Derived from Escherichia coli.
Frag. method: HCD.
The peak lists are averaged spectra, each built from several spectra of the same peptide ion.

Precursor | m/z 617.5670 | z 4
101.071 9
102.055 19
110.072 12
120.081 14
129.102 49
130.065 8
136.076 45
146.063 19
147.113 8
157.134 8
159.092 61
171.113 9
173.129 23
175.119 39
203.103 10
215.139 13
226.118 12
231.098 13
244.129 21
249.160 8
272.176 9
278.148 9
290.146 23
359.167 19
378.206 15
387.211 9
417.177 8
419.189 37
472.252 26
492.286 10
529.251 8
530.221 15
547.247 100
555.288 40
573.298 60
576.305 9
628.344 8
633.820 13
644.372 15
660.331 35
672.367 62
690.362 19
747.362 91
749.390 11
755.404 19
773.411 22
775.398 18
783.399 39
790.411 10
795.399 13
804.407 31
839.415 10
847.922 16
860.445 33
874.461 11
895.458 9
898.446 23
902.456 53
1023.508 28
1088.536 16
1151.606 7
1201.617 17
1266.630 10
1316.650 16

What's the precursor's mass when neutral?
From (m/z − 1.00728) × 4 we get 2466.239 Da.

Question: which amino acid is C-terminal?
Arginine (R)

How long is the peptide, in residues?
20 residues in total.

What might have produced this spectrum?
RSDITVTEWLDKYISIQEDR - 99%

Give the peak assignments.
101.071  Q immonium
102.055  E immonium
136.076  Y immonium
159.092  W immonium
175.119  y1+
203.103  internal TE-CO
215.139  internal IT
231.098  internal TE
244.129  internal DK
278.148  b5-H2O++
290.146  y2+
359.167  b3+
378.206  b7-H2O++
387.211  b7++
417.177  internal TEW
419.189  y3+
472.252  b4+
492.286  internal KYIS
530.221  y4-NH3+
547.247  y4+
555.288  b5-H2O+
573.298  b5+
576.305  y9++
633.820  y10++
644.372  a6+
660.331  y5+
672.367  b6+
690.362  y11++
747.362  y6+
755.404  b7-H2O+
773.411  b7+
783.399  y12++
795.399  b13-H2O++
804.407  b13++
839.415  y13-NH3++
847.922  y13++
860.445  y7+
874.461  a8+
895.458  b15-H2O++
898.446  y14++
902.456  b8+
1023.508  y8+
1088.536  b9+
1151.606  y9+
1201.617  b10+
1266.630  y10+
1316.650  b11+

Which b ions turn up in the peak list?
b3, b4, b5, b6, b7, b8, b9, b10, b11 and b13.

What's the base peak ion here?
What appears at m/z 547.247 is y4+, namely the last 4 residues (QEDR), charge 1+.

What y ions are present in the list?
y1, y2, y3, y4, y5, y6, y7, y8, y9, y10, y11, y12, y13 and y14.